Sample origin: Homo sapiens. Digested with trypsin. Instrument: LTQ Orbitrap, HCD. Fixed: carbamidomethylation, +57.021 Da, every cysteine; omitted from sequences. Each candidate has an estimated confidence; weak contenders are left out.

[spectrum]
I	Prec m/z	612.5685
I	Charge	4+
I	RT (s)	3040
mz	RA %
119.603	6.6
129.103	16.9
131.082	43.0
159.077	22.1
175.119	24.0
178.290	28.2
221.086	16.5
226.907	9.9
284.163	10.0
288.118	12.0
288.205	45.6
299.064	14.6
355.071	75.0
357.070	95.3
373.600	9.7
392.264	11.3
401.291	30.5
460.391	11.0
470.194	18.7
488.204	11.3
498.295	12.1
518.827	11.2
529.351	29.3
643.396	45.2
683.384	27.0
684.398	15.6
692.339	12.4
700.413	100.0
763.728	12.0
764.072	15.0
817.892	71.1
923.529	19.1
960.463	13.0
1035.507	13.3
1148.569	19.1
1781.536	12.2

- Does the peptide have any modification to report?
  No, nothing to report.

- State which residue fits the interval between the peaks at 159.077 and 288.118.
  The residue matching the gap of 129.041 is glutamate (E), residue mass 129.043.

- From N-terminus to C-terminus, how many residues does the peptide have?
  Residue count: 21.

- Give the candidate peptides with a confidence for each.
  #1 SAEEAYKQQIKEDNIGNQLLR (confident, 99%)

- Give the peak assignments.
  175.119  y1
288.205  y2
401.291  y3
529.351  y4
643.396  y5
700.413  y6
763.728  y19(3+)
159.077  b2
288.118  b3
488.204  b5
1148.569  b10
817.892  b14(2+)
683.384  y6-NH3
470.194  b5-H2O
131.082  a2

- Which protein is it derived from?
  NF-kappa-B-repressing factor (NKRF, O15226), residues 540 to 560.

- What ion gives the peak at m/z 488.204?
  At m/z 488.204: b5, corresponding to the first 5 residues (SAEEA), charge 1+.

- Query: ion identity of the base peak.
  The annotation at m/z 700.413 is y6, which stands for the last 6 residues (GNQLLR), charge 1+.

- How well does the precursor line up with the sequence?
  Against the calculated m/z of 612.5686, the error is -0.1 ppm.